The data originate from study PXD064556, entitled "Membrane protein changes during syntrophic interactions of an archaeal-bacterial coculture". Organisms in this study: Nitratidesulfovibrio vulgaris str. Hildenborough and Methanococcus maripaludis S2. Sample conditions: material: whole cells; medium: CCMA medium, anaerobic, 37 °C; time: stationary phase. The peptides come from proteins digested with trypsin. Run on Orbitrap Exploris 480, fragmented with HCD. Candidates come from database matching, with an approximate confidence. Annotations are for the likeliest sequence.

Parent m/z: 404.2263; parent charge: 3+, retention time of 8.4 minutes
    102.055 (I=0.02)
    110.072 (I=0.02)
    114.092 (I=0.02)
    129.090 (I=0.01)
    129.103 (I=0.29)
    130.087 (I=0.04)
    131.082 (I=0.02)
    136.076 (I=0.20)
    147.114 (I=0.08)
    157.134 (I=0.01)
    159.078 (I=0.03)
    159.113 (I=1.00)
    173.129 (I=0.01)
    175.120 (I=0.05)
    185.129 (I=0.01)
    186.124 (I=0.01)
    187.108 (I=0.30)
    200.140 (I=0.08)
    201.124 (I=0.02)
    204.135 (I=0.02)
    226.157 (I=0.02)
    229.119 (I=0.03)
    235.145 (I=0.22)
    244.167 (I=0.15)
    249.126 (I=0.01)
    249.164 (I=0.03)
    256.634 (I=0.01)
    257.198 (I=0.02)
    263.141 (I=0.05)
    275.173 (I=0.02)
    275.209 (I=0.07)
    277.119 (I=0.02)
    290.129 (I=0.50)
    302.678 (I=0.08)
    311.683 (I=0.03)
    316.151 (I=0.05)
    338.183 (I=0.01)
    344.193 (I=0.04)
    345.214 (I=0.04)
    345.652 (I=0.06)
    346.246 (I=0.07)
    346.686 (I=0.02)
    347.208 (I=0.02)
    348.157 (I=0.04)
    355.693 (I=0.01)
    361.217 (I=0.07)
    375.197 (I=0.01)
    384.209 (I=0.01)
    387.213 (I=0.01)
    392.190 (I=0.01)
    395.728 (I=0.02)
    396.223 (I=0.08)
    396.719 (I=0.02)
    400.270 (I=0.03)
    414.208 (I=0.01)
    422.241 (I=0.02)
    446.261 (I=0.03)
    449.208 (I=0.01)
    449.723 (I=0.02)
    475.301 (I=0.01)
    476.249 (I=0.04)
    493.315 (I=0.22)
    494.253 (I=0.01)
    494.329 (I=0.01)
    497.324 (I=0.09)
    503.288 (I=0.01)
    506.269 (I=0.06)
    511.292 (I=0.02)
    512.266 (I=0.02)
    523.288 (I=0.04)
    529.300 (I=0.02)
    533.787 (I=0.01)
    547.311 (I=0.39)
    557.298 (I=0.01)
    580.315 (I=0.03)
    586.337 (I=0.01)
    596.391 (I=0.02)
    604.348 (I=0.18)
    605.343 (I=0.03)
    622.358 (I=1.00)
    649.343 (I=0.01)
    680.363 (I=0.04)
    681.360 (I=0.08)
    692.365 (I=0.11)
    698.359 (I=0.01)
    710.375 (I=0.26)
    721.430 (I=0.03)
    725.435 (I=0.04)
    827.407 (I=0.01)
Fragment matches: 102.055 [imm. E], 110.072 [imm. H], 175.120 [y1], 200.140 [b2], 256.634 [y4^2+], 375.197 [y3], 414.208 [y7^2+], 449.723 [y8^2+], 494.253 [y4-H2O], 506.269 [y9^2+], 512.266 [y4], 698.359 [y6], 827.407 [y7]
Shortlist:
1. AKLAESVHAER [0.90]
Modified residues: none | Backbone bonds with an ion: 7 of 10 | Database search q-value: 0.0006 | Source protein: Nigerythrin (ngr, P30820) | Species: Nitratidesulfovibrio vulgaris | Neutral mass: 1209.657 Da | Residues the ladder does not order: A1-K2, S6-V7, A9-E10
Probably mixed in: VYTTTPK/2 at m/z 405.23, with 147.114 [y1], 244.167 [y2], 263.141 [b2], 345.214 [y3], 446.261 [y4], 547.311 [y5], 710.375 [y6]